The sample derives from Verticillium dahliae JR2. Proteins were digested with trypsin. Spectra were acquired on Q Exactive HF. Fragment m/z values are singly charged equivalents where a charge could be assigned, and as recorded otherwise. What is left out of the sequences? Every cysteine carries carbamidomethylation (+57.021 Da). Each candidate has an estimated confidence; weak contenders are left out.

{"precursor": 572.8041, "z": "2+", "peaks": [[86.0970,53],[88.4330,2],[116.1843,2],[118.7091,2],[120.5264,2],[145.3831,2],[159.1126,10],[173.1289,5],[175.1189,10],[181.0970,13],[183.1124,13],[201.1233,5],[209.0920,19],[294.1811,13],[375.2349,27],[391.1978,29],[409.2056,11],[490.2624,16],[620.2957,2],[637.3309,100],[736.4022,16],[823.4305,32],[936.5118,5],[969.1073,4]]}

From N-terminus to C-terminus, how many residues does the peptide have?
The peptide is 10 residues long.

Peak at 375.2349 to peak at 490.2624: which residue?
They sit 115.0275 apart, and that matches aspartate (D) (residue mass 115.0269).

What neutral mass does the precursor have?
Take the m/z, subtract 1.00728, multiply what remains by 2, and you get 1143.594 Da.

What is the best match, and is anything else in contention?
(pyro)-QPISVFDSIR
Chance of being right: 99%

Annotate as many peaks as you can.
86.10 imm. L/I; 173.13 internal IS-CO; 175.12 y1; 181.10 a2; 183.11 internal IS-H2O; 201.12 internal IS; 209.09 b2; 294.18 a3; 375.23 y3; 391.20 b4-H2O; 409.21 b4; 490.26 y4; 637.33 y5; 736.40 y6; 823.43 y7; 936.51 y8

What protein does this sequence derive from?
aromatic-amino-acid transaminase (BJF96_g4713, A0A2J8C4K0), residues 44 to 53.

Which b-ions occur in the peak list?
b2 and b4.

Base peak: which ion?
That peak, m/z 637.3309, is y5: the last 5 residues (FDSIR), charge 1+.